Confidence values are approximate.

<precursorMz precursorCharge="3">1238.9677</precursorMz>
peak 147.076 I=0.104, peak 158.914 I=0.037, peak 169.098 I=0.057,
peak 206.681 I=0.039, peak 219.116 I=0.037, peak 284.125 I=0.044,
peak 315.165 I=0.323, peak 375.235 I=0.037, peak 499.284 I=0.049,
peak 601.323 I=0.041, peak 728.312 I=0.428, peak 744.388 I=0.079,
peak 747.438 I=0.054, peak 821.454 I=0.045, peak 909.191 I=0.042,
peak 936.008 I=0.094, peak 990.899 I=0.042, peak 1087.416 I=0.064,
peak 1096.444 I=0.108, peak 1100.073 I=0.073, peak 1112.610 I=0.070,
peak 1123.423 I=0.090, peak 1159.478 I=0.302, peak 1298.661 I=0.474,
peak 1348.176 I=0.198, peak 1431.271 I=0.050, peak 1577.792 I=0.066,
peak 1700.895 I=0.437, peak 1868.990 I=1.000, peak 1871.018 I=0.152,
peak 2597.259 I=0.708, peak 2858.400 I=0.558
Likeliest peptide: GSITSVQAIYVPADDLTDPAPATTFAHLDATTVLSR, fairly high
Error: +0.7 ppm
Explained intensity: 56%
Bonds covered: 9 of 35
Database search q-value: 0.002
Protein match: ATP synthase subunit beta, mitochondrial (atp-2, P46561)
Taxon: Caenorhabditis elegans
Observed mass: 3713.881 Da
Order taken from the database: G1-A8, P12-D18, P19-A20, P21-A26, H27-D29, A30-V33, L34-R36
Ions assigned:
375.235  y3+
747.438  y7+
1112.610  y10+
1700.895  y16+
1868.990  y18+
1298.661  y25++
1348.176  y26++
2858.400  y27+
744.388  b8+
169.098  internal PA
284.125  internal PAD
315.165  internal SVQ

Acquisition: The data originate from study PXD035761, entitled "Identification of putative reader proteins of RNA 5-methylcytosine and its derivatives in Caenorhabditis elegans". Organism of origin: Caenorhabditis elegans. Proteolysis: trypsin. Measured on Q Exactive. Processing: isotope clusters collapsed and converted to charge 1; other peaks left as measured.